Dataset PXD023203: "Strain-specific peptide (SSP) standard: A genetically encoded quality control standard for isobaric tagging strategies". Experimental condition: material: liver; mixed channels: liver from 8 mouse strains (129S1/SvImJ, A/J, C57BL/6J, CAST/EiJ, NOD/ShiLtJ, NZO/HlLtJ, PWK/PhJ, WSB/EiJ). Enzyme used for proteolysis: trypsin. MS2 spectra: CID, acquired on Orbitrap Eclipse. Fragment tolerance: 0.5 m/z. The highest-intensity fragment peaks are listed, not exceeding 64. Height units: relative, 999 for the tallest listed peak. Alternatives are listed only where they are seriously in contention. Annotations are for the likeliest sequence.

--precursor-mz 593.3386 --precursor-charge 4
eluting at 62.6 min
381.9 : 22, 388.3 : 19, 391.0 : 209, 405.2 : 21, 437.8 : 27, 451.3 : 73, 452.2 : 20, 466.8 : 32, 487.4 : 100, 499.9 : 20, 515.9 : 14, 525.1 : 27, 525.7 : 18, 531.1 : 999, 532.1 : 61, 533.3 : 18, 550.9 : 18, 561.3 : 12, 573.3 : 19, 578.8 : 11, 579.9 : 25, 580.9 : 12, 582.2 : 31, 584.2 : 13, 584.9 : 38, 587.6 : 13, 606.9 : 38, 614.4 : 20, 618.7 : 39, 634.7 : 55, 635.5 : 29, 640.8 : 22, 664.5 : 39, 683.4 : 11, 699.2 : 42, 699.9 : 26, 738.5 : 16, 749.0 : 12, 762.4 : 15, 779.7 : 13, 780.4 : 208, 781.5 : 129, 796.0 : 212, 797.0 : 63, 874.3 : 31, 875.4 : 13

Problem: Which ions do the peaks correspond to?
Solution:
* 451.3 = y1 +K(+304.21)
* 582.2 = y2 +M
* 780.4 = y4 +PT
* 391.0 = y4++
* 874.3 = b4
* 487.4 = b5++ +V
* 579.9 = b7++ +GQ
* 796.0 = b8++ +K(+304.21)
* 531.1 = b8+++
* 452.2 = y1 isotope
* 781.5 = y4 isotope
* 875.4 = b4 isotope

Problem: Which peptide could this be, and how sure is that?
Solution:
  (+304.21)-YYNEVGQK(+304.21)PTMK(+304.21) [secure]

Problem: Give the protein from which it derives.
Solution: Ferrochelatase, mitochondrial (Fech, P22315), residues 208 to 219.

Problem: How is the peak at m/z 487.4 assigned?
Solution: That peak, m/z 487.4, is b5++: the first 5 residues (YYNEV), charge 2+.

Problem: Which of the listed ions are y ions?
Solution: y1, y2 and y4.